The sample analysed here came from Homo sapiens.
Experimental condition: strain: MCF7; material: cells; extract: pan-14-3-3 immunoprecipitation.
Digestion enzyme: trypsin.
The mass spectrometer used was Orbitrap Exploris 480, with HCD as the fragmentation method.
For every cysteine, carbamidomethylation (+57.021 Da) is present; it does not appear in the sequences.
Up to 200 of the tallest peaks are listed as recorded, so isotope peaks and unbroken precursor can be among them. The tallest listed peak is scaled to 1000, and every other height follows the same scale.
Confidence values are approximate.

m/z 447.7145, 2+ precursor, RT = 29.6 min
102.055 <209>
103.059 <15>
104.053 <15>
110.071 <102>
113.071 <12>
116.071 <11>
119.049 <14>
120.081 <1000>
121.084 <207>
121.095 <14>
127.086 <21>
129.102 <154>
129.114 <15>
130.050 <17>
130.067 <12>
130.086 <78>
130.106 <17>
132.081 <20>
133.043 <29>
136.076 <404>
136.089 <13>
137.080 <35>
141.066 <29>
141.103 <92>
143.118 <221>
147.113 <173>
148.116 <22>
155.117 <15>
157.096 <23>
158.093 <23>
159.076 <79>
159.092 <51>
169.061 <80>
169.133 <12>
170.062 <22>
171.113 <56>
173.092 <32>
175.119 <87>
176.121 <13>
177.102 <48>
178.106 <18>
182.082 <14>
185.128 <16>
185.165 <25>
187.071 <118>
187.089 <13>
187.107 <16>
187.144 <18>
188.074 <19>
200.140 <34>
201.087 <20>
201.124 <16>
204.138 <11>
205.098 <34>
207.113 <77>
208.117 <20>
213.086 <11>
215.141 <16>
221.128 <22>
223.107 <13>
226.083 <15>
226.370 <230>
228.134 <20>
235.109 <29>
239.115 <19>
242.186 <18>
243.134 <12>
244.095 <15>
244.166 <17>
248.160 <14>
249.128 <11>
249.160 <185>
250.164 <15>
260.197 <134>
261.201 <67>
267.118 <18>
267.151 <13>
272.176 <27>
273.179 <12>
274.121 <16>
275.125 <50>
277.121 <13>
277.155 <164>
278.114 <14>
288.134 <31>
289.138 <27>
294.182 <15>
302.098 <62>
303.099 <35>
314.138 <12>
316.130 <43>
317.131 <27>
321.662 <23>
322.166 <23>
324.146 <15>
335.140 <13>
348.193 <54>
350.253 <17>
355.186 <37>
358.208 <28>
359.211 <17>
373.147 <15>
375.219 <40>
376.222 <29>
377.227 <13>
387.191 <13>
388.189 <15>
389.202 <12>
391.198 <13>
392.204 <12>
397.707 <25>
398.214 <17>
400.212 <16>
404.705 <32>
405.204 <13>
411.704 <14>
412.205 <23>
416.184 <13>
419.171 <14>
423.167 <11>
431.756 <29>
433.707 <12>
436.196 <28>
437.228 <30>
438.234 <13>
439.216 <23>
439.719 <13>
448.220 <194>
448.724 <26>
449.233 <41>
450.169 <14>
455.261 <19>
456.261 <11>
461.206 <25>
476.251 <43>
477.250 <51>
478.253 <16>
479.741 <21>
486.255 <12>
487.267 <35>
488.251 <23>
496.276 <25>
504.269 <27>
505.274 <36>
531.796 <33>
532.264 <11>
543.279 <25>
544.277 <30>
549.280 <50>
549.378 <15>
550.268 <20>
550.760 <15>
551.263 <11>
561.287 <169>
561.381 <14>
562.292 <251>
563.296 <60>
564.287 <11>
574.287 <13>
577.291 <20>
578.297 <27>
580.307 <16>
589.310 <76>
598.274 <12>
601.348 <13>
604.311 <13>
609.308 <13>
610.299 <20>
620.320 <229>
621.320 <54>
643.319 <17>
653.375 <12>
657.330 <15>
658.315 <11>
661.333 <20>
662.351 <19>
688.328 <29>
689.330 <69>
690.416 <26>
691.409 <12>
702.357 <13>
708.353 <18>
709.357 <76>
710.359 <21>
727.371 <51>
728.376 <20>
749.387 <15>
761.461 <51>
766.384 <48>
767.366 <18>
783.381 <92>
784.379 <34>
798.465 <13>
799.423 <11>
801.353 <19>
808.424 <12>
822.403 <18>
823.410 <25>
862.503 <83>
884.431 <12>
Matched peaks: 147.113 (y1 +K), 260.197 (y2 +L), 375.219 (y3 +D), 504.269 (y4 +E), 561.287 (y5 +G), 708.353 (y6 +F), 187.071 (b2 +EG), 129.102 (y1-H2O), 130.086 (y1-NH3), 242.186 (y2-H2O), 486.255 (y4-H2O), 543.279 (y5-H2O), 169.061 (b2-H2O), 316.130 (b3-H2O), 373.147 (b4-H2O), 102.055 (a1), 159.076 (a2), 302.098 (internal GED), 120.081 (F immonium), 103.059 (a1 M+1), 121.084 (F immonium M+1), 148.116 (y1 M+1), 170.062 (b2-H2O M+1)
Potential peptides: {"EGFGEDLK": 0.99}
Chemical formula: C39H59N9O15
Theoretical neutral mass: 893.4131 Da
Intensity explained: 31%
Cleavages seen: 6 of 7
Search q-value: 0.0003
Source protein: Protein TANC2 (TANC2, Q9HCD6)
Position in protein: 1277-1284
Measured neutral mass: 893.414 Da